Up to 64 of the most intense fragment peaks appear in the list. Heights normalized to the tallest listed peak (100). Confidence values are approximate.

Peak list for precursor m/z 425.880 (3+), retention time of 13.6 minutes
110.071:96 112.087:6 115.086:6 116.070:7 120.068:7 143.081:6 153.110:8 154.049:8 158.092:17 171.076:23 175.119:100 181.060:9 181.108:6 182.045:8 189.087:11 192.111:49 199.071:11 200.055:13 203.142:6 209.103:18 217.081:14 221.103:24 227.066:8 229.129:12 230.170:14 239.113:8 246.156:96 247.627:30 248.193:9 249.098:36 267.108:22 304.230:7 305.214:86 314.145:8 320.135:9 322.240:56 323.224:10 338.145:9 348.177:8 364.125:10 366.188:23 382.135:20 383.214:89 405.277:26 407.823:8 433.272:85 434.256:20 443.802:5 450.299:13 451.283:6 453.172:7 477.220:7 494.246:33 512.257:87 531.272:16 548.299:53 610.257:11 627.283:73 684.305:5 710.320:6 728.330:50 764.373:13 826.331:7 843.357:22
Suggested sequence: [TMTpro]-QN[Deamidated]TDEHAR [99%]
Mods: a TMTpro tag on the N-terminus and deamidation on N2
Intensity explained: 81%
Protein's organism: Mus musculus
Order not fixed by the main ion series: none
Peak labels:
110.071 imm. H
112.087 imm. R-NH3
158.092 y1-NH3
175.119 y1
181.108 internal-HA-CO
189.087 internal-N[Deamidated]T-CO
192.111 y3^2
199.071 internal-N[Deamidated]T-H2O
209.103 internal-HA
217.081 internal-N[Deamidated]T
229.129 y2-NH3
239.113 internal-EH-CO
246.156 y2
247.627 y4-H2O^2
249.098 internal-EH-H2O
267.108 internal-EH
305.214 cleaved tag
314.145 y5^2
320.135 internal-EHA-H2O
338.145 internal-EHA
364.125 internal-DEH-H2O
366.188 y3-NH3
382.135 internal-DEH
383.214 y3
405.277 a1
433.272 b1
453.172 internal-DEHA
494.246 y4-H2O
512.257 y4
531.272 b2-NH3
548.299 b2
610.257 y5-NH3
627.283 y5
710.320 y6-H2O
728.330 y6
764.373 b4
826.331 y7-NH3
843.357 y7

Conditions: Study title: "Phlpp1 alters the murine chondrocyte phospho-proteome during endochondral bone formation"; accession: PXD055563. This sample is of Mus musculus origin. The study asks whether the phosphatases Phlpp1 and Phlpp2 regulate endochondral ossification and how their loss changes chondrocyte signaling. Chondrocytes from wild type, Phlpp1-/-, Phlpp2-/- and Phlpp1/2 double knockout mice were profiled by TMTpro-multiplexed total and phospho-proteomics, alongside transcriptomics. Experimental condition: material: chondrocytes; extract: total protein (unenriched); fraction: 02. Cleavage enzyme: trypsin. Analysis was carried out on Orbitrap Fusion Lumos.